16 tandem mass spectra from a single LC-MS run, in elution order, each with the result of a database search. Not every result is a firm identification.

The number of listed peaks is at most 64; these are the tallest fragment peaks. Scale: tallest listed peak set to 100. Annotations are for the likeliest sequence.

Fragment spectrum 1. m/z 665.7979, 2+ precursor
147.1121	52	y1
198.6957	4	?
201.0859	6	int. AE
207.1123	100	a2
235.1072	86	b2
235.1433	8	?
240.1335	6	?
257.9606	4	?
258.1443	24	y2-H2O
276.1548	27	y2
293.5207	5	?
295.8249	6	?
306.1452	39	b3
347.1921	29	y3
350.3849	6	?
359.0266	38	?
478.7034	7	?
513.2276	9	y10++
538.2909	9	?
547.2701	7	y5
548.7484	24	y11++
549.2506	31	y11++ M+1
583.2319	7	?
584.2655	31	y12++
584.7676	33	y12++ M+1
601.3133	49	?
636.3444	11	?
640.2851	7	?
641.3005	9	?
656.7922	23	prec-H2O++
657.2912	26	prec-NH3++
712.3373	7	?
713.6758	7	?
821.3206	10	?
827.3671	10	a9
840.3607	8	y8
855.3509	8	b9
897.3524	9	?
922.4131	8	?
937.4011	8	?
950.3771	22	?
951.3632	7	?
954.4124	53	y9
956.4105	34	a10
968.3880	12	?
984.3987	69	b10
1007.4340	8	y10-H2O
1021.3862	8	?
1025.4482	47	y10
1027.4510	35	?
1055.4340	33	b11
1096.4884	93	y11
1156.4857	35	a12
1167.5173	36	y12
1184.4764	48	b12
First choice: YAAANEAAAEAEK plus a sodium ion in place of a proton (+21.982 Da), site not determined
Confidence: 90%

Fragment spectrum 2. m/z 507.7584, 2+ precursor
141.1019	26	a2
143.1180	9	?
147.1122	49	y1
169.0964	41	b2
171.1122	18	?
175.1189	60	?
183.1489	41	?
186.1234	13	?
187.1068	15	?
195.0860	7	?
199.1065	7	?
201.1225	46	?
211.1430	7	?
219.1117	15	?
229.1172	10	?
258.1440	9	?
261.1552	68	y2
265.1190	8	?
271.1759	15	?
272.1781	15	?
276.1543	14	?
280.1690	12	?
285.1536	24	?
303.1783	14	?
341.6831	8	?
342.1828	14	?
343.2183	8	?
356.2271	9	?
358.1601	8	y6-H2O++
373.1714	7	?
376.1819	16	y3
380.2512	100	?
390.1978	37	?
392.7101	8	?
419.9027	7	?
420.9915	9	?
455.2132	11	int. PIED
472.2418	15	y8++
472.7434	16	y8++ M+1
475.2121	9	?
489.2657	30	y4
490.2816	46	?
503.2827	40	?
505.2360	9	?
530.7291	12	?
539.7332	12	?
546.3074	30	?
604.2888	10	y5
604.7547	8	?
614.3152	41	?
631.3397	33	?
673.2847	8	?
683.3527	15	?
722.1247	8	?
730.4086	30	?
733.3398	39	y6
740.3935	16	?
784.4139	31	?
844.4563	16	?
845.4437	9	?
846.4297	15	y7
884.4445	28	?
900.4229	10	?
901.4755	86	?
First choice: APIEDIN[Deamidated]NK
Confidence: 85%
Alternatives: APIEDINN[Deamidated]K, probability 10%
The site of the modification is ambiguous.
Calculated monoisotopic mass: 1013.5029 Da

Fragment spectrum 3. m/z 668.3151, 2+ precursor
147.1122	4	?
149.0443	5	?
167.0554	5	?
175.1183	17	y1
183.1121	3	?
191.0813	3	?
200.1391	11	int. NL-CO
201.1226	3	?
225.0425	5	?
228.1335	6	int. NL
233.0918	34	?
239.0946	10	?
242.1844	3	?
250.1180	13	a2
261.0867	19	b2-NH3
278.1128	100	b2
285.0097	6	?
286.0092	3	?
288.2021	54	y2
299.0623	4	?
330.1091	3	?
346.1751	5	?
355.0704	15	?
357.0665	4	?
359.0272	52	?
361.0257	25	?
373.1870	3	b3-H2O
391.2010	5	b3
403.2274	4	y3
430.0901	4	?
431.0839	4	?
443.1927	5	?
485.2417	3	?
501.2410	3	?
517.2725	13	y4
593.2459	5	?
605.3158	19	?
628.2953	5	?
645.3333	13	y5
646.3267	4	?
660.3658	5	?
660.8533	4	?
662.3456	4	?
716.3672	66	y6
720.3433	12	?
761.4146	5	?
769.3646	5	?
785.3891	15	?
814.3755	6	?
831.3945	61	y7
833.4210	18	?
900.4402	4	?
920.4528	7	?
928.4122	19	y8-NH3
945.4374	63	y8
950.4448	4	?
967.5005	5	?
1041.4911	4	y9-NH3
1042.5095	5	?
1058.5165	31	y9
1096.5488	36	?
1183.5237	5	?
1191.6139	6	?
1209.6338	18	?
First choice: YNLNN[Deamidated]AQNDLR
Confidence: 99%
Calculated monoisotopic mass: 1334.6215 Da

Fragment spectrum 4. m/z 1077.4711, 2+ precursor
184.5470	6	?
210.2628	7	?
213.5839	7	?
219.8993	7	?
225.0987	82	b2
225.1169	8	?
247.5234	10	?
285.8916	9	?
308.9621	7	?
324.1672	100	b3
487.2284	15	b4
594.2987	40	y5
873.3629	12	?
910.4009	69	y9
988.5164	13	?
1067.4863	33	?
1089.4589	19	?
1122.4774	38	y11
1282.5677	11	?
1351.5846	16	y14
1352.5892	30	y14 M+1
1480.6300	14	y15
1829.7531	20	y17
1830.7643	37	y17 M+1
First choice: SHVYWEGTAPDGSGDGNFTR with an M+1 precursor
Confidence: 90%
Calculated monoisotopic mass: 2151.9246 Da

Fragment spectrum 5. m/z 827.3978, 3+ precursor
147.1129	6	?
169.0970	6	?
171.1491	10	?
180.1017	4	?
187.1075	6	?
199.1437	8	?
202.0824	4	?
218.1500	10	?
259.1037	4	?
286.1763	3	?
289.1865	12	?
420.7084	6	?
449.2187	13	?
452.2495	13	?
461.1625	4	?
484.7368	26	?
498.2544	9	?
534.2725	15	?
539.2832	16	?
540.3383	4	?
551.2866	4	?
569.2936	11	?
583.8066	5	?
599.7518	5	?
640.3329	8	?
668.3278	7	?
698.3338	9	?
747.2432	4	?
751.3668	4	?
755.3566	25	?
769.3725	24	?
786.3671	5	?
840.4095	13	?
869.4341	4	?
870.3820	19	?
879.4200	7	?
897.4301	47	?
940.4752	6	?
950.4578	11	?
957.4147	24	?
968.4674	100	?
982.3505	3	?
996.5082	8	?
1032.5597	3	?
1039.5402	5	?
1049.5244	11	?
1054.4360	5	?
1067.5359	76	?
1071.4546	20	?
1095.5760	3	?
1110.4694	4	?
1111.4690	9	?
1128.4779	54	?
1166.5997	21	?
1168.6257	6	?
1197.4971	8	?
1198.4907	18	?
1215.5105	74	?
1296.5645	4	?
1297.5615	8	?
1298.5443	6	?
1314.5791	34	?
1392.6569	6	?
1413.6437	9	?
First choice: unassigned

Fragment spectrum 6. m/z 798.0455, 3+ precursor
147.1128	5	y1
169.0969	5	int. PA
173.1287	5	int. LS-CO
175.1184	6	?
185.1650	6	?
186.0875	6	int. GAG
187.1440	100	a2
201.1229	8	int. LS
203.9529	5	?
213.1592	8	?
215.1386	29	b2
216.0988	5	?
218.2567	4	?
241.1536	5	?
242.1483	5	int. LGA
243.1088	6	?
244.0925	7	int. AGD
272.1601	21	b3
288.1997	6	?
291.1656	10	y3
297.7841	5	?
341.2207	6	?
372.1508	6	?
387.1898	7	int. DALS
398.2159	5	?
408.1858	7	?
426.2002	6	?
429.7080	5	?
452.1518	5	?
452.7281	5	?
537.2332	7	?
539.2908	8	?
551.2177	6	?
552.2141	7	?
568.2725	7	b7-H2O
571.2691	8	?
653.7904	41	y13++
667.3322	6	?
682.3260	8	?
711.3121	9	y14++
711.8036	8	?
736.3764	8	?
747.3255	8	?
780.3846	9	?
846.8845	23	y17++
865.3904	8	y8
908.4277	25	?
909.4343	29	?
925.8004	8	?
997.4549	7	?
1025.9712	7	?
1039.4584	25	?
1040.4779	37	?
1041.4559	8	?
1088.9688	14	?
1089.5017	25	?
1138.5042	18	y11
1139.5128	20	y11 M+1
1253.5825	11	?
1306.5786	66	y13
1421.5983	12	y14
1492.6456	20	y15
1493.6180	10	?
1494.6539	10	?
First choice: TLGAGDALSIADPAASDKDDTDSGK with an M+1 precursor
Confidence: 90%
Calculated monoisotopic mass: 2390.1085 Da

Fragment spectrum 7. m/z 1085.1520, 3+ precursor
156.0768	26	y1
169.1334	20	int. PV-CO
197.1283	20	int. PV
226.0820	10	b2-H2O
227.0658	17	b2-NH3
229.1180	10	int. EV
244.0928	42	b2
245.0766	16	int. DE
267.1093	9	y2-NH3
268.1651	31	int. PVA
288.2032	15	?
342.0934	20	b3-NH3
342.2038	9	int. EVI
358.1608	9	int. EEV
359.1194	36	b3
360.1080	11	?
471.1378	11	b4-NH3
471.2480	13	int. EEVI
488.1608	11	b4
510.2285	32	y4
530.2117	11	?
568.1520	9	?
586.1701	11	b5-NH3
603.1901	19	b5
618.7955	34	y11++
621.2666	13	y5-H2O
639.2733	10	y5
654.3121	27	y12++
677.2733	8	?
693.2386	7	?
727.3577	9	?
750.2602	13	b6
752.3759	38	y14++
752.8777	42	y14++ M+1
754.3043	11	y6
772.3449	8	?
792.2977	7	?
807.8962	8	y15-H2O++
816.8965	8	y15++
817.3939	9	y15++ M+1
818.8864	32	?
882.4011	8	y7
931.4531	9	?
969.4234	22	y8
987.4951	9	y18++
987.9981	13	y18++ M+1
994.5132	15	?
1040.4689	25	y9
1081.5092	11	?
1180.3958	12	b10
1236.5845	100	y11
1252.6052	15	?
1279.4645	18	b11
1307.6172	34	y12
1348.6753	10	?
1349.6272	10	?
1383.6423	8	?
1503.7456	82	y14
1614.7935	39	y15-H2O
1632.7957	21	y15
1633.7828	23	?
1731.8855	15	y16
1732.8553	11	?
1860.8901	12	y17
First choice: DQDEDFGDEEVIEVEPVAPVASKDEPEQH with an M+1 precursor
Confidence: 99%
Calculated monoisotopic mass: 3251.4266 Da

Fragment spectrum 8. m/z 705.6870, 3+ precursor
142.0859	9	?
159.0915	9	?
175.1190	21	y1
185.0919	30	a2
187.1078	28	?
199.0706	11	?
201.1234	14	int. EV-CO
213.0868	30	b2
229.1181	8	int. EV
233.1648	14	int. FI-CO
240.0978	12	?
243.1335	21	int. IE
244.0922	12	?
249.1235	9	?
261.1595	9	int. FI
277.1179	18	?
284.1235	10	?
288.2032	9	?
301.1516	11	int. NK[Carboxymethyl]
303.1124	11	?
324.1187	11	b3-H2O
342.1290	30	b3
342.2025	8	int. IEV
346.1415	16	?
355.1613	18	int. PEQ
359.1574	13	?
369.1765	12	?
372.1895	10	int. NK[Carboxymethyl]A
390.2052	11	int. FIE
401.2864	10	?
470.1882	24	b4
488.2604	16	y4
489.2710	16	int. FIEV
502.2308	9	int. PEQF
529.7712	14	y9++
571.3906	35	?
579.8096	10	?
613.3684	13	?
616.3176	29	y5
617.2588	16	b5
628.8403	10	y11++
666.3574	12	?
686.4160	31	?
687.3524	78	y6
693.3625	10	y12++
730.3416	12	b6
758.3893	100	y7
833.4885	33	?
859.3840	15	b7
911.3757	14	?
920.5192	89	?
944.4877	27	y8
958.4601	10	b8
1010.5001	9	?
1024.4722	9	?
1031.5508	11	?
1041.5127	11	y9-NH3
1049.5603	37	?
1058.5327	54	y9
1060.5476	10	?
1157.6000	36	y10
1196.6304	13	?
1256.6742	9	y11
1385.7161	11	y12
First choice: DPEQFIEVVNK[Carboxymethyl]AAQNAQR
Confidence: 75%

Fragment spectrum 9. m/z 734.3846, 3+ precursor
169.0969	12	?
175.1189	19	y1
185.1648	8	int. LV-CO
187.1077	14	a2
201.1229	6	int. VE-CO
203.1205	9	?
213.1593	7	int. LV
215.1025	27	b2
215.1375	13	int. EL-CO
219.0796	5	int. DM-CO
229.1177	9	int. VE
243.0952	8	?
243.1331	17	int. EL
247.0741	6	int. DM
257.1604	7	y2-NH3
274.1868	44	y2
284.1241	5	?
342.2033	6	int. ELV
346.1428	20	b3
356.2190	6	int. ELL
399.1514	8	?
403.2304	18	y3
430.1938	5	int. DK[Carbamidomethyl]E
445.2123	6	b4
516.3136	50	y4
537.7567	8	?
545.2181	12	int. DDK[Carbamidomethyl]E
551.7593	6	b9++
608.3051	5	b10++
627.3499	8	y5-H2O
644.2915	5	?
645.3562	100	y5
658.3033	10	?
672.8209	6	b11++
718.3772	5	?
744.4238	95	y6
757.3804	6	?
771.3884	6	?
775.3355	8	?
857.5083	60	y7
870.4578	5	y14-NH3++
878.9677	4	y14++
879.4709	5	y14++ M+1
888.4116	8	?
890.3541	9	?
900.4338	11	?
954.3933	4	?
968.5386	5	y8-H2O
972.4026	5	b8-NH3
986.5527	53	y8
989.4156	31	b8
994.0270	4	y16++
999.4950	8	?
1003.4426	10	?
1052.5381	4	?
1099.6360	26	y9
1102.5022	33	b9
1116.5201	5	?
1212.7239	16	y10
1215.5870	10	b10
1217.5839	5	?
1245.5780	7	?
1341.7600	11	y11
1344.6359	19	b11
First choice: VDMVDDK[Carbamidomethyl]ELLELVELEVR
Confidence: 70%

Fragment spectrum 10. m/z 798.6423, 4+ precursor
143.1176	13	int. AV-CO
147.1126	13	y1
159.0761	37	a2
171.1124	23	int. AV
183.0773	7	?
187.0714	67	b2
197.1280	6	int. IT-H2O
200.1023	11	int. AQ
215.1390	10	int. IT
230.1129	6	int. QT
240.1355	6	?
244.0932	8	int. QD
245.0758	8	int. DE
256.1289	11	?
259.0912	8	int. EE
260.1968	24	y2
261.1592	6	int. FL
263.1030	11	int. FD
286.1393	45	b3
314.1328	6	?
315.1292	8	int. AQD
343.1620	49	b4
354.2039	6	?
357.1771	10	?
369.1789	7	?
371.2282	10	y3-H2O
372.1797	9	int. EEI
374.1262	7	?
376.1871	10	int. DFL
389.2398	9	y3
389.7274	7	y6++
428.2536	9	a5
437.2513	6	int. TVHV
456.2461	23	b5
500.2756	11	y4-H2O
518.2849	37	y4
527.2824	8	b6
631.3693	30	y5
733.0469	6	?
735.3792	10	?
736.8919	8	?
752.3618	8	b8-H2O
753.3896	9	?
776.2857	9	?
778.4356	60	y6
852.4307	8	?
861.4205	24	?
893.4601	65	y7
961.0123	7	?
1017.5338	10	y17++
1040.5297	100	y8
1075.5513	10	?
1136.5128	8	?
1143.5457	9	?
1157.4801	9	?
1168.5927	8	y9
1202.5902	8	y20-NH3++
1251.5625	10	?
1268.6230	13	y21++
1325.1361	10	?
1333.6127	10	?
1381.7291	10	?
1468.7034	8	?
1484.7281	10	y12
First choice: DAVGLAQDEEEITVHVSQTQFDFLEELK with an M+1 precursor
Confidence: 99%
Calculated monoisotopic mass: 3189.5354 Da

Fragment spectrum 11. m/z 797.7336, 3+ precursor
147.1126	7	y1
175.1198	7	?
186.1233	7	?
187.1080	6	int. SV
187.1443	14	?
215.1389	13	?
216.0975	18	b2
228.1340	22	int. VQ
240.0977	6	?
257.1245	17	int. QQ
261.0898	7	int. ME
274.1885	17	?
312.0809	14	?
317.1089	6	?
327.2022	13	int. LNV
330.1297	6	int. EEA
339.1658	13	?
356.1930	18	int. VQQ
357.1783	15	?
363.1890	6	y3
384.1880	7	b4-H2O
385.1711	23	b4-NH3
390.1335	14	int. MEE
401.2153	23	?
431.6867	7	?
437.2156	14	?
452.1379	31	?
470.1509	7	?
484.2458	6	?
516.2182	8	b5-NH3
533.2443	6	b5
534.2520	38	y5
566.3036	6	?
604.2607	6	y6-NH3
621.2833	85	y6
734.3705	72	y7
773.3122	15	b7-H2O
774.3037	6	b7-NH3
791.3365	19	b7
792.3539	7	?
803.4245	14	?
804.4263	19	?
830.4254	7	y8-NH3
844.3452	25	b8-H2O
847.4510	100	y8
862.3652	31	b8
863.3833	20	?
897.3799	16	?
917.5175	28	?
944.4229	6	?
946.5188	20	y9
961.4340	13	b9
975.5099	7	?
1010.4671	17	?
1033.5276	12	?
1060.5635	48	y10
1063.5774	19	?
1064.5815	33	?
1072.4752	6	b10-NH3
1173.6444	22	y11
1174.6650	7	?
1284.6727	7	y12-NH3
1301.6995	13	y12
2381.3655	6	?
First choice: QSSVMEEAVQQLNVIISGNTDK with an M+1 precursor
Confidence: 99%
Calculated monoisotopic mass: 2389.1795 Da

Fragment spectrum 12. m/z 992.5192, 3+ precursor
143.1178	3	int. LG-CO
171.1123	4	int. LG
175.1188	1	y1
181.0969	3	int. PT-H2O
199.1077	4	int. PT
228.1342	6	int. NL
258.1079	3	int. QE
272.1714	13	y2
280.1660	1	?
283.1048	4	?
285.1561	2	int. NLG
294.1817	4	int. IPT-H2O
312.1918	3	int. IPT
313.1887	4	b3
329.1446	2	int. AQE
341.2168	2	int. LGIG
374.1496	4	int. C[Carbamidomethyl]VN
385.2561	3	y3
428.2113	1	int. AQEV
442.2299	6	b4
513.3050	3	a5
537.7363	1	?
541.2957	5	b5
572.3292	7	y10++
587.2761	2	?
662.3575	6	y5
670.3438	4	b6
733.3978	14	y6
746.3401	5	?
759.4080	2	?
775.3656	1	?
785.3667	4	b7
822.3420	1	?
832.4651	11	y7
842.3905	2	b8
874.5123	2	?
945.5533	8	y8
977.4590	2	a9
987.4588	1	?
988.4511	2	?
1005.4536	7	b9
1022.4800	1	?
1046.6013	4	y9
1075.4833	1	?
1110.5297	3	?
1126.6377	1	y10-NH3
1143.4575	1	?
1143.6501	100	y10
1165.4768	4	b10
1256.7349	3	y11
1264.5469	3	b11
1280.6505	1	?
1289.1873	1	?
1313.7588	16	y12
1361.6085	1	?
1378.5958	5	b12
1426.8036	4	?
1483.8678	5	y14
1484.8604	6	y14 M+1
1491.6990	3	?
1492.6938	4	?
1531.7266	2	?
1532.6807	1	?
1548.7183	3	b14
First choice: IAQEVEDGYC[Carbamidomethyl]VNLGIGIPTLVANYIPR with an M+1 precursor
Confidence: 99%
Calculated monoisotopic mass: 2973.5270 Da

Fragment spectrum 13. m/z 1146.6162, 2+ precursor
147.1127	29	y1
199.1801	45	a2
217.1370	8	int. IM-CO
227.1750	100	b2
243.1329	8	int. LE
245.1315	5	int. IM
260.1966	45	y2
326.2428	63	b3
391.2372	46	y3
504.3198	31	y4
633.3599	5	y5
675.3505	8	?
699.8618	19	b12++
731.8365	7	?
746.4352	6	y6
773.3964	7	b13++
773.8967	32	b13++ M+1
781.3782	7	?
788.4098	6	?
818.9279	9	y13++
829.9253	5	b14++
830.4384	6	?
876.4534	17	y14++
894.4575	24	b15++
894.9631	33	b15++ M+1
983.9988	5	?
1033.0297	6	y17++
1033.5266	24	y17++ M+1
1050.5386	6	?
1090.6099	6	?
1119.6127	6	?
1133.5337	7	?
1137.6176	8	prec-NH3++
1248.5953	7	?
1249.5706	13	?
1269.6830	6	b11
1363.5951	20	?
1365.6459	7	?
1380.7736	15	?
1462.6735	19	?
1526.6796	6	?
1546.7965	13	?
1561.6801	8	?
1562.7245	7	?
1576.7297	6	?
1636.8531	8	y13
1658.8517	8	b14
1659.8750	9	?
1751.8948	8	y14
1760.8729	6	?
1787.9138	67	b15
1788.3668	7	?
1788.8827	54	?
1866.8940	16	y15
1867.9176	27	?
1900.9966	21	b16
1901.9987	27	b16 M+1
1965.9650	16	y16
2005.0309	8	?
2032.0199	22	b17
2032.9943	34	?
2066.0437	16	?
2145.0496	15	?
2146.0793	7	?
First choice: ILVVDDEESIREFLEIMLK with an M+1 precursor
Confidence: 99%
Calculated monoisotopic mass: 2290.2130 Da

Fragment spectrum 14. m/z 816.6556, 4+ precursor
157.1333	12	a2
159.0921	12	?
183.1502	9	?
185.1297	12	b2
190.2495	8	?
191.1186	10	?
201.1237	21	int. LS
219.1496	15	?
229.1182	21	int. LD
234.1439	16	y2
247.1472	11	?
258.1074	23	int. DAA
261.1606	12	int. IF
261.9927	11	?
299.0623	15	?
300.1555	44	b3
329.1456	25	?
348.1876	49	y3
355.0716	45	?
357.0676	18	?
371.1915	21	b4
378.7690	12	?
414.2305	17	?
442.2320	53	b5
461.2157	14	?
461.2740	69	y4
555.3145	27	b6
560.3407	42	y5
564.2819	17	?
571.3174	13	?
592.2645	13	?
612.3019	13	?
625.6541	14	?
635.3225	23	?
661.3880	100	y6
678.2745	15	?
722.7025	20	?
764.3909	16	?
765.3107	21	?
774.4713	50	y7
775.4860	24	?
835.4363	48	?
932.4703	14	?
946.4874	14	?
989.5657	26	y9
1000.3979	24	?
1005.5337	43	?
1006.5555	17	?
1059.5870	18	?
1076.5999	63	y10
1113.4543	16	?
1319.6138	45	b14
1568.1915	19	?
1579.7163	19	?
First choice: ALDAALSTGADFADIFVEDTYSSQLTVLNSK with an M+1 precursor
Confidence: 90%
Calculated monoisotopic mass: 3261.5929 Da

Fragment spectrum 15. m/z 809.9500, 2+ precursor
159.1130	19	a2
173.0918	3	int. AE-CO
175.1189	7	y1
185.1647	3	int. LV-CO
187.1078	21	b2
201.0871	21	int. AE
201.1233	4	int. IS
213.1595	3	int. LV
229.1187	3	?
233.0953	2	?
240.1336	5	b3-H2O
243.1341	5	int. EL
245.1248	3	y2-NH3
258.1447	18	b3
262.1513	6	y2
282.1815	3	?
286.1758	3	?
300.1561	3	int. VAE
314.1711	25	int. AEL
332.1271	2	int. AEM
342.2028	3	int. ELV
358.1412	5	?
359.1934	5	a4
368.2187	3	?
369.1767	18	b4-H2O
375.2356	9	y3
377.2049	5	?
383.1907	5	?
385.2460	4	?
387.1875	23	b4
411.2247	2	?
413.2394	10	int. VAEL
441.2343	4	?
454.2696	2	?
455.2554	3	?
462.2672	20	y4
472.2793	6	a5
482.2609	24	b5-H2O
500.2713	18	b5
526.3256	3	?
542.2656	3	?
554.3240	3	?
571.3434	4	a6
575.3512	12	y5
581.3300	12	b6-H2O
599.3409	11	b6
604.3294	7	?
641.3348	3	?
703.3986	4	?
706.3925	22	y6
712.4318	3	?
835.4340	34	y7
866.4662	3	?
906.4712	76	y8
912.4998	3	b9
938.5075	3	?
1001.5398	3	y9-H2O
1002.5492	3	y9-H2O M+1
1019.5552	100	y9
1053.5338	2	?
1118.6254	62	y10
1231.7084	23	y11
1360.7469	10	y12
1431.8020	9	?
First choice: SVAELVIAEMISLSR with an M+1 precursor
Confidence: 99%
Calculated monoisotopic mass: 1616.8807 Da

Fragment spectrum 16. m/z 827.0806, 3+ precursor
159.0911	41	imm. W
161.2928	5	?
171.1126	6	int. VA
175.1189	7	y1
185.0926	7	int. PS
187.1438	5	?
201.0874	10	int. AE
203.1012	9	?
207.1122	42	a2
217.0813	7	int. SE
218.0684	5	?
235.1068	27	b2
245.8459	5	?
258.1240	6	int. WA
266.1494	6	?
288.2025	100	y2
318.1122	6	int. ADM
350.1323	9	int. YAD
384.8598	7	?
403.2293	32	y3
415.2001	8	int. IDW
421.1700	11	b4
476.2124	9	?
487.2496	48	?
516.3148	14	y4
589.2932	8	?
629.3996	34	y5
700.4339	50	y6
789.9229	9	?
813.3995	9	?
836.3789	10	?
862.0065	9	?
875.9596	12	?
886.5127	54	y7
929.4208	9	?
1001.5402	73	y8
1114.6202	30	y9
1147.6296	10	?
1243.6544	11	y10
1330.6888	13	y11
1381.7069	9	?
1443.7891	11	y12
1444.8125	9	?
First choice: AYADMPSVAELSEIDWALLDLR with an M+1 precursor
Confidence: 99%
Calculated monoisotopic mass: 2477.2148 Da

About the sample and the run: Conditions of this sample: organism: Bdellovibrio bacteriovorus; material: cells; extract: whole cell extract; method: Q Exactive, HCD, 120 min gradient. Protease for the digest: trypsin. Fragmentation: HCD.